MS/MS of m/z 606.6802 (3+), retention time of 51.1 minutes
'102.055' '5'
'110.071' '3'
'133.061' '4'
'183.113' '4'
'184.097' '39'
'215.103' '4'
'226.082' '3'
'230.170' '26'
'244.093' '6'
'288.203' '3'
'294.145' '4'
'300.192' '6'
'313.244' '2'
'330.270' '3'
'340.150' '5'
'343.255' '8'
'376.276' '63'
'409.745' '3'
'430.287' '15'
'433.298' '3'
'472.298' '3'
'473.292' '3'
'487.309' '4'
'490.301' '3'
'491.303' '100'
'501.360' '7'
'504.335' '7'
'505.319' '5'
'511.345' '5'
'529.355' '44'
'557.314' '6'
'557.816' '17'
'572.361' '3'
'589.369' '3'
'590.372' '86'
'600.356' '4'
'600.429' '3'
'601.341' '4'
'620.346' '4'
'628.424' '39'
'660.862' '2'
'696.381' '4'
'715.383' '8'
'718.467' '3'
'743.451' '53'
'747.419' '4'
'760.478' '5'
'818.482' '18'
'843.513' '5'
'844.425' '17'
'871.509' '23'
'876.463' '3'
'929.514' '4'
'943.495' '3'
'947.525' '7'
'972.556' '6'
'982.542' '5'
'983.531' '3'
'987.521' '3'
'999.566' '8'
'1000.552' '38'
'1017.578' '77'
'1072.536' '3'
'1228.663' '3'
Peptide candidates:
1. [+229.1629]-LSVVDQEK[+100.0160]VDK[+229.1629]: 0.90
Mods: a TMT 6/10/11-plex tag on the N-terminus, succinylation on K8 and a TMT 6/10/11-plex tag on K11
Elemental formula: C74[13C]8H138N16[15N]2O27
Explained intensity: 67%
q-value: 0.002
Taxon: Mus musculus
Measured neutral mass: 1817.019 Da
Order not fixed by the main ion series: none
Peak annotations: y2+ at 491.303, y3+ at 590.372, y1+ at 376.276, b5+ at 743.451, b3+ at 529.355, b4+ at 628.424, b7+ at 1000.552, whole tag at 230.170, b6+ at 871.509, y4+ at 818.482, b2+ at 430.287, b1+ at 343.255, a3+ at 501.360, y5+ at 947.525, int(DQ) at 244.093, a7+ at 972.556, b3-H2O+ at 511.345, b7-H2O+ at 982.542, imm(E) at 102.055, a6+ at 843.513, int(VD) at 215.103, y5-H2O+ at 929.514, a4+ at 600.429, y2-H2O+ at 473.292, y4++ at 409.745, b7-NH3+ at 983.531, y3-H2O+ at 572.361, b8+ at 1228.663

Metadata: The biological material was derived from Mus musculus. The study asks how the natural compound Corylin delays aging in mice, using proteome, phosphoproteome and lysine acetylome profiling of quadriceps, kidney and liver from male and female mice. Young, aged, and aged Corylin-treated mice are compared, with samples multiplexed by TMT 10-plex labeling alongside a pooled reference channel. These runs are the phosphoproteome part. Sample details: strain: C57BL/6J; material: quadriceps muscle; extract: TiO2 phosphopeptide enrichment (acetyl-lysine flow-through); sex: male; mixed groups: young, aged, aged + Corylin, pooled reference. Enzyme used for proteolysis: trypsin. Analysis was carried out on Orbitrap Fusion Lumos.